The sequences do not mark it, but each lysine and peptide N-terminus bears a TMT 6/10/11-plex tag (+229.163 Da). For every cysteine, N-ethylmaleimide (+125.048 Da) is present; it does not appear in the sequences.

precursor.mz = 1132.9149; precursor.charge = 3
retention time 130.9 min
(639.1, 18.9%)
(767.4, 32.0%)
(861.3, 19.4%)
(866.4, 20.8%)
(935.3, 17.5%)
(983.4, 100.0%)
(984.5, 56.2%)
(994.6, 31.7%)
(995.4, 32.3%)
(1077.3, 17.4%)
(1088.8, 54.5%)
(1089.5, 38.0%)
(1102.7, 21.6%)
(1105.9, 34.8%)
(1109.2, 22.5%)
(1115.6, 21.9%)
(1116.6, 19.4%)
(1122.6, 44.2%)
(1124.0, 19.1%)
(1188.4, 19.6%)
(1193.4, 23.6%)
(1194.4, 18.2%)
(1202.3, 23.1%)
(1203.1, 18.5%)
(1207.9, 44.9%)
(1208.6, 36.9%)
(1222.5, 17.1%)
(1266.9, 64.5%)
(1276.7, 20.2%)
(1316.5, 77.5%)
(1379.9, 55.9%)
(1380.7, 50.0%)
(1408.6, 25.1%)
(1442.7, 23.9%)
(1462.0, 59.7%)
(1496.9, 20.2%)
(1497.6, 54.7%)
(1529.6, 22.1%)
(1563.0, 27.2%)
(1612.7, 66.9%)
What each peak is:
  639.1 y5+
  767.4 y6+ +Q
  866.4 y7+ +V
  994.6 y8+ +Q
  1122.6 y9+ +Q
  995.4 y17++
  1102.7 y19++ +TL
  1207.9 y21++ +PL
  983.4 b7+
  861.3 b14++
  935.3 b15++ +F
  1088.8 b18++ +SGY
  1202.3 b20++ +VQ
  1379.9 b23++ +QVQ
  1496.9 b25++ +YA
  1276.7 b10-H2O+
  1193.4 b9+ or b20-H2O++
  984.5 b7+ M+1
Best hit: THTQ(deam)DAVPLTLGQEFSGYVQQVQYAMVR (prob. 70%)

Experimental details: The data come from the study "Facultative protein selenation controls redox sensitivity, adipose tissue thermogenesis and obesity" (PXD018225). The origin of the sample is Mus musculus. The peptides result from digestion with trypsin. Mass spectrometer LTQ Orbitrap Velos, fragmentation CID. Expect fragment mass errors of up to 0.5 m/z.